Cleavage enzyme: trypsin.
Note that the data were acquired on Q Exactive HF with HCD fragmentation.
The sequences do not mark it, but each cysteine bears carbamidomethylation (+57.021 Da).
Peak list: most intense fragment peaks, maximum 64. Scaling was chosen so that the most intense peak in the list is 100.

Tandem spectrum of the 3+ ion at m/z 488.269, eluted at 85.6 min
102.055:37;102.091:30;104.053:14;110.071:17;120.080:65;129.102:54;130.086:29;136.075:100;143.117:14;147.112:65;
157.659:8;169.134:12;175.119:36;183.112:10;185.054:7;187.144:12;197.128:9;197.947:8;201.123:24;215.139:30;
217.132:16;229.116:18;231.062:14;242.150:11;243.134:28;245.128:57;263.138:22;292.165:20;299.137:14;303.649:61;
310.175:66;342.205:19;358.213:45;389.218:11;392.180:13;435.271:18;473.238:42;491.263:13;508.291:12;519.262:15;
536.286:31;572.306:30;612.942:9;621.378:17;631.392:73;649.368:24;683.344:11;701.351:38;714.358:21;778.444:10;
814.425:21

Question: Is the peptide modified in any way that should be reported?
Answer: No, nothing to report.

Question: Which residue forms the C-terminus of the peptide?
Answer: Lysine (K).

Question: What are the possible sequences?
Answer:
#1 KYPFILEVYYK (prob. 0.99)

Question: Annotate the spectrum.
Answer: 102.06 = imm. E | 120.08 = imm. F | 129.10 = y1-H2O | 130.09 = y1-NH3 | 136.08 = imm. Y | 147.11 = y1 | 201.12 = EV-CO internal | 215.14 = LE-CO internal | 217.13 = PF-CO internal | 229.12 = EV internal | 243.13 = LE internal | 245.13 = PF internal | 263.14 = VY internal | 292.17 = b2 | 310.18 = y2 | 358.21 = PFI internal | 389.22 = b3 | 392.18 = EVY internal | 473.24 = y3 | 508.29 = a4 | 519.26 = b4-NH3 | 536.29 = b4 | 572.31 = y4 | 621.38 = a5 | 649.37 = b5 | 683.34 = y5-H2O | 701.35 = y5 | 814.43 = y6

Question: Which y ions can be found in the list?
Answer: y1, y2, y3, y4, y5 and y6.

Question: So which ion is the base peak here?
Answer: That's imm. Y at m/z 136.075, in other words the immonium ion of tyrosine.

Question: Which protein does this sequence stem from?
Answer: Protein CEBPZOS (CEBPZOS, A8MTT3, Homo sapiens), residues 47 to 57.